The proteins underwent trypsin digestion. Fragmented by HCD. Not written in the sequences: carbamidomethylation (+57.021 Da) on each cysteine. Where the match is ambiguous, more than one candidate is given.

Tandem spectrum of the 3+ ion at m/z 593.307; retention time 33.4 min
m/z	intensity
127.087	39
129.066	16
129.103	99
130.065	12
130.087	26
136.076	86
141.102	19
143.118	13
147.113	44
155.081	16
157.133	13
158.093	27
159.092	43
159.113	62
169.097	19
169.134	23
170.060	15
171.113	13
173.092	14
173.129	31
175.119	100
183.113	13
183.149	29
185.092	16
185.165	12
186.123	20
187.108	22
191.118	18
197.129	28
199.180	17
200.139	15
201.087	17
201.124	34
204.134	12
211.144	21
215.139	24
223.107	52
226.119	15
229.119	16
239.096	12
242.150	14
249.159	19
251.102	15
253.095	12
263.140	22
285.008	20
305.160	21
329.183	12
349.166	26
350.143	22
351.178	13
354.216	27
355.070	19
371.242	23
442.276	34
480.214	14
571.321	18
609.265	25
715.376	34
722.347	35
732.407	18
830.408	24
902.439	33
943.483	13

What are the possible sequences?
1) VNHEELILDGSEAPVR 99%

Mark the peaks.
175.12 -> y1, 722.35 -> b6, 442.28 -> y4, 715.38 -> y7, 158.09 -> y1-NH3, 354.22 -> y3-NH3, 609.27 -> b5, 830.41 -> y8, 371.24 -> y3, 186.12 -> y3 2+, 571.32 -> y5, 480.21 -> b4, 943.48 -> y9, 351.18 -> b3

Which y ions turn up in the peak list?
y1, y3, y4, y5, y7, y8 and y9.

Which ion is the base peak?
The signal at m/z 175.119 is annotated y1: the last residue (R), charge 1+.